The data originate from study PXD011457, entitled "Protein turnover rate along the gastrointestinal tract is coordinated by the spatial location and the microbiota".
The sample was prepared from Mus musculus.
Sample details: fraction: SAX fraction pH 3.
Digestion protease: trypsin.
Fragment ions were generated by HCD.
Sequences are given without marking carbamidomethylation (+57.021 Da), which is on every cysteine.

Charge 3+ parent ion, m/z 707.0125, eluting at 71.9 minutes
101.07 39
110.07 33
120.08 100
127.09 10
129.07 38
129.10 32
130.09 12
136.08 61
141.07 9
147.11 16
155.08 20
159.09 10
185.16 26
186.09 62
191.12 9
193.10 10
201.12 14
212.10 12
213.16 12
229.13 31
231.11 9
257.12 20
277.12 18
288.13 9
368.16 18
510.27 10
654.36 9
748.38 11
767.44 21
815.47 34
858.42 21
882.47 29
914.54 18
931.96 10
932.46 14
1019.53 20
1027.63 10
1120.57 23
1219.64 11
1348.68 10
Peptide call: GAGAFGYFEVTHDITRYSK
ID confidence: 99%
Lower-ranked matches: none found
Formula: C97H139N25O29 | Calculated monoisotopic mass: 2118.0171 Da | Matched intensity: 77% | Cleavages seen: 13 of 18 | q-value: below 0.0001 | Order taken from the database: G1-A2, G6-Y7, T15-S18
Fragment assignments: 101.07 (a2); 110.07 (imm H); 120.08 (imm F); 129.07 (b2); 129.10 (y1-H2O); 130.09 (y1-NH3); 136.08 (imm Y); 147.11 (y1); 186.09 (b3); 201.12 (int VT); 229.13 (a4); 257.12 (b4); 277.12 (int FE); 368.16 (int FGY); 510.27 (y8++); 654.36 (y5); 748.38 (y12++); 767.44 (y6); 858.42 (y14++); 882.47 (y7); 931.96 (y15++); 932.46 (y15++ M+1); 1019.53 (y8); 1120.57 (y9); 1219.64 (y10); 1348.68 (y11)